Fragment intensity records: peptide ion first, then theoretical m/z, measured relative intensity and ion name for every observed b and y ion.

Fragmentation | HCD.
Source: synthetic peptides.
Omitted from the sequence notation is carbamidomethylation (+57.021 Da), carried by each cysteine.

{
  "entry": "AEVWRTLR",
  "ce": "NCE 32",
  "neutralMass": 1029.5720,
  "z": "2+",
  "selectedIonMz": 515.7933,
  "peak_mz": [175.119, 201.087, 273.180, 288.203, 300.155, 366.219, 389.251, 415.753, 480.275, 486.235, 545.352, 642.336, 731.431, 743.383, 830.500, 856.468],
  "abundance": [6401, 6699, 100, 700, 1200, 900, 1801, 10000, 600, 200, 200, 800, 400, 1000, 300, 2400],
  "label": ["y(1)", "b(2)", "y(4)++", "y(2)", "b(3)", "y(5)++", "y(3)", "y(6)++", "y(7)++", "b(4)", "y(4)", "b(5)", "y(5)", "b(6)", "y(6)", "b(7)"]
}

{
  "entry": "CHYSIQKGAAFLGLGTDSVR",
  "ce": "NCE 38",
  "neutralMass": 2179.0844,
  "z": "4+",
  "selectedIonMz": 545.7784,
  "peak_mz": [175.119, 274.187, 289.151, 298.097, 361.219, 459.219, 461.160, 476.246, 487.729, 523.248, 548.192, 558.766, 577.294, 632.301, 634.315, 661.276, 747.400, 760.415, 789.335, 804.421, 917.430, 974.451],
  "abundance": [3601, 800, 200, 5801, 5698, 500, 2700, 3401, 300, 600, 1600, 600, 2100, 800, 10000, 1300, 800, 200, 2100, 2100, 200, 200],
  "label": ["y(1)", "y(2)", "y(5)++", "b(2)", "y(3)", "b(7)++", "b(3)", "y(4)", "b(8)++", "b(9)++", "b(4)", "b(10)++", "y(5)", "b(11)++", "y(6)", "b(5)", "y(7)", "y(15)++", "b(6)", "y(8)", "b(7)", "b(8)"]
}

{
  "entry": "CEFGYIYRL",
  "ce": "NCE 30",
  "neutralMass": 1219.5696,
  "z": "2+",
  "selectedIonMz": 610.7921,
  "peak_mz": [288.203, 290.081, 437.149, 451.266, 494.170, 545.245, 564.350, 657.234, 727.414, 784.435, 931.504, 1060.546],
  "abundance": [600, 6099, 1400, 2000, 400, 400, 2500, 300, 1899, 7002, 10000, 900],
  "label": ["y(2)", "b(2)", "b(3)", "y(3)", "b(4)", "b(8)++", "y(4)", "b(5)", "y(5)", "y(6)", "y(7)", "y(8)"]
}

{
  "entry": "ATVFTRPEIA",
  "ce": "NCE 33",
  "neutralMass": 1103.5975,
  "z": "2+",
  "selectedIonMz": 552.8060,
  "peak_mz": [173.092, 203.139, 272.160, 429.234, 466.764, 517.287, 585.336, 676.378, 686.383, 833.452, 902.473, 932.520, 1015.557, 1033.568],
  "abundance": [2500, 600, 300, 700, 200, 100, 1000, 1000, 5200, 10000, 1300, 3899, 200, 200],
  "label": ["b(2)", "y(2)", "b(3)", "y(4)", "y(8)++", "y(9)++", "y(5)", "b(6)", "y(6)", "y(7)", "b(8)", "y(8)", "b(9)", "y(9)"]
}

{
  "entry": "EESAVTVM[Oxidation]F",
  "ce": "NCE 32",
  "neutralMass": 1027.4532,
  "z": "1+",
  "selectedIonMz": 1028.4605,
  "peak_mz": [166.086, 259.092, 313.122, 346.124, 412.190, 417.162, 513.238, 516.230, 612.306, 617.278, 716.346],
  "abundance": [1500, 1801, 10000, 1300, 1500, 2400, 700, 1200, 200, 900, 300],
  "label": ["y(1)", "b(2)", "y(2)", "b(3)", "y(3)", "b(4)", "y(4)", "b(5)", "y(5)", "b(6)", "b(7)"]
}